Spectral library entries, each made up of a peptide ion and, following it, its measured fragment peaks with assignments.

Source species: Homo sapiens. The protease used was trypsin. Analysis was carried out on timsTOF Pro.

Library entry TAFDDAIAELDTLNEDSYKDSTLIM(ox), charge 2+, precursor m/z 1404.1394
279.136	8	y2
393.154	7	?
493.277	8	y4
550.209	11	b5
551.219	9	?
580.301	12	y5
603.249	13	b6-18
604.239	12	?
608.346	6	?
621.251	16	b6
641.297	6	?
665.331	8	?
690.318	9	?
716.320	19	y12^2
734.341	37	b7
736.344	7	?
737.370	7	?
770.332	7	?
824.428	9	?
852.332	6	?
868.488	9	?
887.416	11	?
934.411	29	b9
987.488	7	?
997.435	11	?
1040.458	6	?
1058.613	12	?
1060.537	7	?
1073.519	10	y9
1086.504	8	?
1139.041	12	?
1140.059	7	?
1165.527	8	?
1176.496	9	?
1181.045	8	?
1188.527	10	y10
1213.553	13	?
1237.269	6	?
1252.192	7	?
1257.091	14	?
1264.571	6	?
1265.578	11	?
1297.590	8	?
1299.114	6	?
1309.560	7	?
1313.596	6	?
1313.613	8	?
1315.414	8	?
1317.581	7	y11
1319.630	7	?
1319.927	8	?
1321.627	23	b24^2
1323.299	9	?
1327.299	8	?
1368.160	6	?
1373.176	9	?
1373.747	7	?
1387.642	7	?
1395.159	8	p-18^2
1395.614	11	p-17^2
1406.169	100	?
1406.720	7	?
1432.221	7	?
1496.696	7	?
Match probability: 99%